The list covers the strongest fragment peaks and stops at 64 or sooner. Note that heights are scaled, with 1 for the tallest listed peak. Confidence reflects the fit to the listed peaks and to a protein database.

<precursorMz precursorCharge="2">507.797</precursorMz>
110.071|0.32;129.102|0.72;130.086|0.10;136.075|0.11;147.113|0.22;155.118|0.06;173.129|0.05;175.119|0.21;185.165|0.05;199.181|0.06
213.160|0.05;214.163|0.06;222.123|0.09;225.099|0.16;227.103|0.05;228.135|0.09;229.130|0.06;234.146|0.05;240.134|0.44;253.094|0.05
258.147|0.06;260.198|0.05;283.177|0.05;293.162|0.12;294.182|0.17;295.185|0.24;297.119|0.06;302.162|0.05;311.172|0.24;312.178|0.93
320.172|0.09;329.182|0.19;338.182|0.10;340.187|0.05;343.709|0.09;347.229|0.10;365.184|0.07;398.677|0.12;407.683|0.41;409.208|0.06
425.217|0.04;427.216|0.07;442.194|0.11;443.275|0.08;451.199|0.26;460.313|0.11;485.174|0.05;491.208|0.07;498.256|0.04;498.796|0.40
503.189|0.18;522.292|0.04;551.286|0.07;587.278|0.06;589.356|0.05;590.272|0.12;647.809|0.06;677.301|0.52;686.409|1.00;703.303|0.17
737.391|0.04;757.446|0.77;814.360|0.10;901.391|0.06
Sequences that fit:
#1 EKAPELSIK | very high, 99%
Monoisotopic mass: 1013.5757 Da; Share of listed intensity explained: 43%; Cleavages seen: 8 of 8; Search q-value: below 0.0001; From protein: Alkyl hydroperoxide reductase/ Thiol specific antioxidant/ Mal allergen (Celly_2836, F0RBK3); Position in protein: 6-14; Taxon: Cellulophaga lytica
Peak annotations:
129.10 y(1)-H2O
130.09 y(1)-NH3
147.11 y(1)
240.13 b(2)-H2O
258.15 b(2)
260.20 y(2)
295.19 y(5)^2
311.17 b(3)-H2O
329.18 b(3)
340.19 internal PEL
343.71 y(6)^2
347.23 y(3)
409.21 b(4)-NH3
427.22 internal PELS
443.28 y(8)^2
460.31 y(4)
589.36 y(5)
686.41 y(6)
757.45 y(7)

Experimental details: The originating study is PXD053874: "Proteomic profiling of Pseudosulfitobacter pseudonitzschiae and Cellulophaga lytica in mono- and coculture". Species in the dataset: Cellulophaga lytica and Pseudosulfitobacter pseudonitzschiae. The study examines how coculture on agar affects the proteomes of the marine bacteria Pseudosulfitobacter pseudonitzschiae SW and Cellulophaga lytica PlyA2, which interact through microbial hitchhiking. Monocultures of each strain and cocultures were grown on rich marine agar, with four biological replicate plates per condition, and analysed by label-free shotgun proteomics. The sample: material: cells from agar colonies; medium: RMAR agar (1.2% agar). Digestion of the proteins employed trypsin. The measurements used Orbitrap Exploris 480 as the mass spectrometer and HCD for fragmentation.